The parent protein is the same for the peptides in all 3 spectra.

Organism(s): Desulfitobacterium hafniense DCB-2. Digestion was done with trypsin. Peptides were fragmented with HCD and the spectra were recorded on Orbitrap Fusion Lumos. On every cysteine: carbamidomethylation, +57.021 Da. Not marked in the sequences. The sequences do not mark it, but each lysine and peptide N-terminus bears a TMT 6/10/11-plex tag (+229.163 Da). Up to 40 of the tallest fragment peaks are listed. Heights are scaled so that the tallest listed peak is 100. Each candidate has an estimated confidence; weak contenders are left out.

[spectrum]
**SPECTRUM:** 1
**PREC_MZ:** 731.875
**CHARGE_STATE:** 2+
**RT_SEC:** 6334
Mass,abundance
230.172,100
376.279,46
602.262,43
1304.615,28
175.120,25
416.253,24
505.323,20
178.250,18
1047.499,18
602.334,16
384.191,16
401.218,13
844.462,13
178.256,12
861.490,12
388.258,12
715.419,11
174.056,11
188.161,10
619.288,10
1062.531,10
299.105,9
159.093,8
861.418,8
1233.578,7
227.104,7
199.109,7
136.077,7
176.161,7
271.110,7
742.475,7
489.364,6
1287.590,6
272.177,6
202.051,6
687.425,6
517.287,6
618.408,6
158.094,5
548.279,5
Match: WWLEW[Dioxidation]PER (0.90)
Interpreted peaks: 175.12: y1; 401.22: y3; 619.29: y4; 861.42: y6; 1047.50: y7; 416.25: b1; 602.33: b2; 715.42: b3; 844.46: b4; 1062.53: b5; 158.09: y1-17; 384.19: y3-17; 602.26: y4-17; 388.26: a1; 687.43: a3; 199.11: int. PE-28; 227.10: int. PE; 159.09: imm W; 230.17: cleaved tag

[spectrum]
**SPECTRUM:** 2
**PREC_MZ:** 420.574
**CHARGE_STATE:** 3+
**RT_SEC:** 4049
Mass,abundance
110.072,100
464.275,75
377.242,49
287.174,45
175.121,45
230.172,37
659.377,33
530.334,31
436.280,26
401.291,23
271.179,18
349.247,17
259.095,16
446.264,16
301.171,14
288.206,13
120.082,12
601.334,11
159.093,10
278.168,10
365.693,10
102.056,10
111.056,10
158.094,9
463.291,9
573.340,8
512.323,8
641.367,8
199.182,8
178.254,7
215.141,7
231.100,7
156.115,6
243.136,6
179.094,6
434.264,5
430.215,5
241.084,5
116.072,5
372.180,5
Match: FSHEELIR (0.99)
Interpreted peaks: 175.12: y1; 288.21: y2; 401.29: y3; 530.33: y4; 659.38: y5; 377.24: b1; 464.28: b2; 601.33: b3; 301.17: b3^2; 365.69: b4^2; 430.22: b5^2; 158.09: y1-17; 271.18: y2-17; 512.32: y4-18; 641.37: y5-18; 446.26: b2-18; 349.25: a1; 436.28: a2; 573.34: a3; 215.14: int. EL-28; 231.10: int. EE-28; 241.08: int. EE-18; 243.14: int. EL; 259.10: int. EE; 372.18: int. EEL; 102.06: imm E; 110.07: imm H; 120.08: imm F; 230.17: cleaved tag

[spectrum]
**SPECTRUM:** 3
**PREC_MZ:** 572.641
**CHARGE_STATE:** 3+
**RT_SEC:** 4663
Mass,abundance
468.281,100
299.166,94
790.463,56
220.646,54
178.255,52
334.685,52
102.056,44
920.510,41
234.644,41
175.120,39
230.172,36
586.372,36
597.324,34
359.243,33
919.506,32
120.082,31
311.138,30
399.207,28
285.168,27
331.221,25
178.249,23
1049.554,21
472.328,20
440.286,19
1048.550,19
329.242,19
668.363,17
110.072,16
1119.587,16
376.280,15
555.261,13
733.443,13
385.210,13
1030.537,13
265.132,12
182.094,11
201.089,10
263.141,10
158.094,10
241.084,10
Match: THEAEQ[Deamidated]GFNLALR (0.99)
Interpreted peaks: 175.12: y1; 359.24: y3; 472.33: y4; 586.37: y5; 733.44: y6; 790.46: y7; 919.51: y8; 1048.55: y9; 1119.59: y10; 331.22: b1; 468.28: b2; 234.64: b2^2; 597.32: b3; 299.17: b3^2; 668.36: b4; 334.69: b4^2; 399.21: b5^2; 158.09: y1-17; 1030.54: y9-18; 440.29: a2; 201.09: int. EA; 102.06: imm E; 110.07: imm H; 120.08: imm F; 230.17: cleaved tag; 1049.55: y9+i

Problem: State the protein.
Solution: Reductive dehalogenase (Dhaf_0713, B8FVZ1).

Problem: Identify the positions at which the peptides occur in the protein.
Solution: THEAEQGFNLALR (100-112), FSHEELIR (201-208), WWLEWPER (444-451).

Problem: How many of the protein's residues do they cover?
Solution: 29 out of 458 residues (6%).